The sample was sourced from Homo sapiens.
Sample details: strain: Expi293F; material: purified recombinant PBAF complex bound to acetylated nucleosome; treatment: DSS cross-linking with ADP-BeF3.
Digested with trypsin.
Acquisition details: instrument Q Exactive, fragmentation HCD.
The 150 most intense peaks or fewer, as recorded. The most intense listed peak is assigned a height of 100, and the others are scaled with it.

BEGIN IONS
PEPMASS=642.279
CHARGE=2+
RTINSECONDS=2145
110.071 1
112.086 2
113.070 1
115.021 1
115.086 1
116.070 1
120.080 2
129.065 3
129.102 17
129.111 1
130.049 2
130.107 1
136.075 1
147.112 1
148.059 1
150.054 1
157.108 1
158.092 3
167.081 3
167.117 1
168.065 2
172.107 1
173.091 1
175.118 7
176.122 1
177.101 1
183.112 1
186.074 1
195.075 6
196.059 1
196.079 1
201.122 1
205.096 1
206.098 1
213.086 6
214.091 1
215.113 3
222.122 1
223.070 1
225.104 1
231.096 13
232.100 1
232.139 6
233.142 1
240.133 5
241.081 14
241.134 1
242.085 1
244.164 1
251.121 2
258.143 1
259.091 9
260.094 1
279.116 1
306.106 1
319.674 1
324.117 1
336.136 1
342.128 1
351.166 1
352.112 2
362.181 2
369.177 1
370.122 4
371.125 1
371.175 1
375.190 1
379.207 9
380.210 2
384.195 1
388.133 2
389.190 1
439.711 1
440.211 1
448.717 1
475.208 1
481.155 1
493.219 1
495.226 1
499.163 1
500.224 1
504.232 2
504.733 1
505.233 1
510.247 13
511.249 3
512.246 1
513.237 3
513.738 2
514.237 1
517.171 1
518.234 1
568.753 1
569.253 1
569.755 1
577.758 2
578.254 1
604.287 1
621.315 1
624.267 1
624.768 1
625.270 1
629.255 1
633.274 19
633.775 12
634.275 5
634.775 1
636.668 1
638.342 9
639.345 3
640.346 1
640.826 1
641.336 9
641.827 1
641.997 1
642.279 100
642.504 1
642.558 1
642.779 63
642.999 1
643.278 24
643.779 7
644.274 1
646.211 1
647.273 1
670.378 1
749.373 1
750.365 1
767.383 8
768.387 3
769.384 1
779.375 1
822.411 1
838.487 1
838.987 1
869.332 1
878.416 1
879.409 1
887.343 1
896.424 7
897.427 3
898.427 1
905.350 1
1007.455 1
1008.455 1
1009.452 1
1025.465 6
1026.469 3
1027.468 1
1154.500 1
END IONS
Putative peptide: EEEEEKMFGR - 99%
Backbone bonds with an ion: 9 of 9
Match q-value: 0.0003
Protein's organism: Homo sapiens
Precursor neutral mass: 1282.543 Da
Termini: one end was not made by the enzyme
Peaks accounted for:
- immonium R-NH3, 112.086
- immonium F, 120.080
- immonium R, 129.111
- y1-H2O, 157.108
- y1-NH3, 158.092
- y1, 175.118
- y1 13C, 176.122
- int. FG-CO, 177.101
- int. FG, 205.096
- y2-NH3, 215.113
- a2, 231.096
- a2 13C, 232.100
- y2, 232.139
- y2 13C, 233.142
- int. EK-H2O, 240.133
- b2-H2O, 241.081
- int. EK-H2O 13C, 241.134
- b2-H2O 13C, 242.085
- int. MF-CO, 251.121
- int. EK, 258.143
- b2, 259.091
- b2 13C, 260.094
- int. MF, 279.116
- y5 2+, 319.674
- int. MFG, 336.136
- y3-NH3, 362.181
- b3-H2O, 370.122
- b3-H2O 13C, 371.125
- y6-H2O 2+, 375.190
- y3, 379.207
- y3 13C, 380.210
- y6 2+, 384.195
- b3, 388.133
- y7-H2O 2+, 439.711
- y7-H2O 2+ 13C, 440.211
- y7 2+, 448.717
- y4-NH3, 493.219
- b4-H2O, 499.163
- y8-H2O 2+, 504.232
- y8-H2O 2+ 13C, 504.733
- y8-H2O 2+ 13C2, 505.233
- y4, 510.247
- y4 13C, 511.249
- y8 2+, 513.237
- y8 2+ 13C, 513.738
- y8 2+ 13C2, 514.237
- b4, 517.171
- y9-H2O 2+, 568.753
- y9-H2O 2+ 13C, 569.253
- y9-H2O 2+ 13C2, 569.755
- y9 2+, 577.758
- y9 2+ 13C, 578.254
- y5-NH3, 621.315
- precursor-H2O 2+, 633.274
- precursor-H2O 2+ 13C, 633.775
- precursor-H2O 2+ 13C2, 634.275
- precursor-H2O 2+ 13C3, 634.775
- y5, 638.342
- y5 13C, 639.345
- y5 13C2, 640.346
- precursor 2+, 642.279
- precursor 2+ 13C, 642.779
- precursor 2+ 13C2, 643.278
- precursor 2+ 13C3, 643.779
- b5, 646.211
- y6-H2O, 749.373
- y6, 767.383
- y6 13C, 768.387
- y6 13C2, 769.384
- y7-H2O, 878.416
- b7-H2O, 887.343
- y7, 896.424
- y7 13C, 897.427
- y7 13C2, 898.427
- b7, 905.350
- y8-H2O, 1007.455
- y8-H2O 13C, 1008.455
- y8-H2O 13C2, 1009.452
- y8, 1025.465
- y8 13C, 1026.469
- y8 13C2, 1027.468
- y9, 1154.500